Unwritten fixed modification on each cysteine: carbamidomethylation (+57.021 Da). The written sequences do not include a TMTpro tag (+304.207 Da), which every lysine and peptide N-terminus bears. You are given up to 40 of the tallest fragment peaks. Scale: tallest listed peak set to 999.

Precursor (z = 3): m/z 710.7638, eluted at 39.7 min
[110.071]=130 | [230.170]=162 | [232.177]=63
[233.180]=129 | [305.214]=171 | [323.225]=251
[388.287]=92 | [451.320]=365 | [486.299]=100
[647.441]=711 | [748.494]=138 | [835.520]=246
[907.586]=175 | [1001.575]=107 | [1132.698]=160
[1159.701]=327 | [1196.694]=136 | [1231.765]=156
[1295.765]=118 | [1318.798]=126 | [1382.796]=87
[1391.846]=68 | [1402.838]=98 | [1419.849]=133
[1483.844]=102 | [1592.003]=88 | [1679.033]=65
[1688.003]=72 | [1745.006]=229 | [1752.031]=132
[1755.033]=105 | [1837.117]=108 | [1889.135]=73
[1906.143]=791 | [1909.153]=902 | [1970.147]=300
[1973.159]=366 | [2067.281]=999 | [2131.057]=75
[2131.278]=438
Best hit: M(ox)SKPGAVSTPVK - 99%
Modifications: oxidation on M1
Monoisotopic mass: 2129.2700 Da
Precursor mass error: -0.2 ppm
Explained intensity: 37%
Cleavages seen: 8 of 11
From protein: Tight junction protein ZO-1 (Tjp1, A0A0G2K2P5)
Location: 346-357
Species: Rattus norvegicus
Order taken from the database: P4-A6, P10-V11
Assigned peaks:
- y1, 451.320
- y3, 647.441
- y4, 748.494
- y5, 835.520
- y9, 1159.701
- y10, 1592.003
- y11, 1679.033
- b3(2+), 486.299
- b6, 1196.694
- b7, 1295.765
- b8, 1382.796
- b9, 1483.844
- b3-CH4SO, 907.586
- b6-CH4SO, 1132.698
- b7-CH4SO, 1231.765
- b8-CH4SO, 1318.798
- b9-CH4SO, 1419.849
- tag ion, 305.214

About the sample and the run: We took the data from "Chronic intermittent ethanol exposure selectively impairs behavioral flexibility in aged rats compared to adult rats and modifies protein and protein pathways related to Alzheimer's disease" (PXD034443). Origin (species): Rattus norvegicus. Sample conditions: material: hippocampus; time: aged (70 weeks old at start); tmt mix: ethanol gavage and water gavage rats; fraction: 20. Proteins were proteolysed with trypsin. Source instrument: Q Exactive HF.